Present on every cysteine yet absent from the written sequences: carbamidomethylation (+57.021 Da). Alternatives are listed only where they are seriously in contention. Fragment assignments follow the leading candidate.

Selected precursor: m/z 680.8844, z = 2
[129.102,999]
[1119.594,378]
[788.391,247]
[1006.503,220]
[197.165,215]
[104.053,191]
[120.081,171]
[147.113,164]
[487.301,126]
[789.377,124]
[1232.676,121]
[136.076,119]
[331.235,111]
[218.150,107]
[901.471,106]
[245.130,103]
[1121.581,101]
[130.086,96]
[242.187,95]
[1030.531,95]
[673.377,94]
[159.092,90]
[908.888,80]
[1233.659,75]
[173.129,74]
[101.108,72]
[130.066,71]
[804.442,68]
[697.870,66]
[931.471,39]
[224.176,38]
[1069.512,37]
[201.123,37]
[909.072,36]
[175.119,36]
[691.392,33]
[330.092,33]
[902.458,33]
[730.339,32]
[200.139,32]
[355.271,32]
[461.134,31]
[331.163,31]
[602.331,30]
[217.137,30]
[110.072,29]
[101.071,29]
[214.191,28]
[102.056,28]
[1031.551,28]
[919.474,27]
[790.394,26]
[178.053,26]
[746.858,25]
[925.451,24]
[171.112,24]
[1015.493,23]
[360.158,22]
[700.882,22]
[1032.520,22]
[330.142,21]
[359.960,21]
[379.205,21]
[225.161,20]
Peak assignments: y1 +K = 147.113 | y2 +A = 218.150 | y3 +L = 331.235 | y7 = 804.442 | y8 +D = 919.474 | y9 +S = 1006.503 | y10 +I = 1119.594 | y11 +I = 1232.676 | b2 +KI = 242.187 | b3 +I = 355.271 | b8 = 931.471 | b9 +V = 1030.531 | y1-18 = 129.102 | y1-17 = 130.086 | y2-18 = 200.139 | y2-17 = 201.123 | y8-18 = 901.471 | b2-18 = 224.176 | b2-17 = 225.161 | a1 = 101.108 | a2 = 214.191 | imm M = 104.053 | imm W = 159.092
Match: KIISDMWGVLAK
ID confidence: very high, 99%
Alternative assignments: none
Calculated mass: 1359.7584 Da | Error: -3.1 ppm | Share of listed intensity explained: 57% | Protein match: Protein C-mannosyl-transferase DPY19L1 (DPY19L1, Q2PZI1) | Taxon: Homo sapiens | Measured neutral mass: 1359.754 Da | Stretches of unproven order: M6-G8

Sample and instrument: Organism of origin: Homo sapiens. The sample: material: cells; genotype: wild type EGFR; treatment: EGF; extract: EGFR immunoprecipitate; method: AP-MS, Q Exactive. Protein digestion was performed with trypsin. Frag. method: HCD.